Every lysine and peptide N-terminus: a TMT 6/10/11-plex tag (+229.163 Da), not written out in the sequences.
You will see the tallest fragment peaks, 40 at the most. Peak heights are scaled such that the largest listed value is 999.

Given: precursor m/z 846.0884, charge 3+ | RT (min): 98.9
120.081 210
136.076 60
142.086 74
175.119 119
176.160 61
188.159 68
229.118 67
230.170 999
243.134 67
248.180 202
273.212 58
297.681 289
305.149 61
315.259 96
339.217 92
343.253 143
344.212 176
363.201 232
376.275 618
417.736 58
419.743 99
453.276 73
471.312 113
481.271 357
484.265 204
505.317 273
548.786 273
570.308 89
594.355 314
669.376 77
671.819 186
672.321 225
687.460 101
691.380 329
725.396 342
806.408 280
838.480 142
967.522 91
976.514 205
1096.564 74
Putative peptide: NHLMLEEMDAFGLDGEEK
Probability correct: 99%
PTMs: only the fixed ones; Molecular formula: C104[13C]8H176N24[15N]2O36S2; Theoretical neutral mass: 2535.2391 Da; Error: +1.7 ppm; Bonds covered: 13 of 17; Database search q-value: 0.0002; From protein: Cubilin homolog (Cubn, Q9W332); Residues: 2449-2466; Measured neutral mass: 2535.243 Da; Residues the ladder does not order: M8-D9, A10-F11, G12-L13, G15-E16
Identified fragments: imm(F) = 120.081; int LD = 229.118; whole tag = 230.170; int LE = 243.134; b3 2+ = 297.681; b1 = 344.212; b4 2+ = 363.201; y1 = 376.275; b5 2+ = 419.743; a2 = 453.276; b2 = 481.271; b6 2+ = 484.265; y2 = 505.317; b7 2+ = 548.786; b3 = 594.355; b9 2+ = 671.819; b9 2+ 13C = 672.321; y4 = 691.380; b4 = 725.396; y5 = 806.408; b5 = 838.480; b6 = 967.522; y7 = 976.514; b7 = 1096.564

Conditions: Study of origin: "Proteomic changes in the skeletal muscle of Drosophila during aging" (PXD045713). Source organism: Drosophila melanogaster. The sample: run type: fraction series; strain: w1118; material: thorax (skeletal muscle), male; mixed conditions: age 1 week and 8 weeks; fraction: 10. The peptides come from proteins digested with trypsin. Mass spectrometer Orbitrap Fusion, fragmentation HCD.